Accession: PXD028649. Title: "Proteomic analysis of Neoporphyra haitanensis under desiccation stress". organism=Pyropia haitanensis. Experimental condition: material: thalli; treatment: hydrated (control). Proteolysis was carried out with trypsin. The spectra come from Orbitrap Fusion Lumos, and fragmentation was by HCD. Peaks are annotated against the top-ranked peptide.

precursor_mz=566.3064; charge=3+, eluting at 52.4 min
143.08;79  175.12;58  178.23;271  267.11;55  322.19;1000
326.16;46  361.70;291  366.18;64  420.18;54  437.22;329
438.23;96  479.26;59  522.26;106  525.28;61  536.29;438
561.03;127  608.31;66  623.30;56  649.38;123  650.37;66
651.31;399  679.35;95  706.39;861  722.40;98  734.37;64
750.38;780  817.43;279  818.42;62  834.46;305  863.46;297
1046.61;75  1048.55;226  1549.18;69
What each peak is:
mz,ion
175.12,y1
322.19,y2
437.22,y3
536.29,y4
649.38,y5
706.39,y6
834.46,y7
1046.61,y9
143.08,b2
522.26,b5
651.31,b6
326.16,b6++
750.38,b7
863.46,b8
1048.55,b10
420.18,y3-NH3
817.43,y7-NH3
267.11,internal-HE
366.18,internal-HEV
Suggested sequence: AAEIHEVIQGLVDFR
Estimated confidence: 0.99
Next best: none in contention
Molecular formula: C76H121N21O23
Theoretical neutral mass: 1695.8944 Da
Precursor error: +1.7 ppm
Source protein: Uncharacterized protein (I4F81_003864, A0ACC3BTS2)
Observed mass: 1695.897 Da
Order taken from the database: E3-H5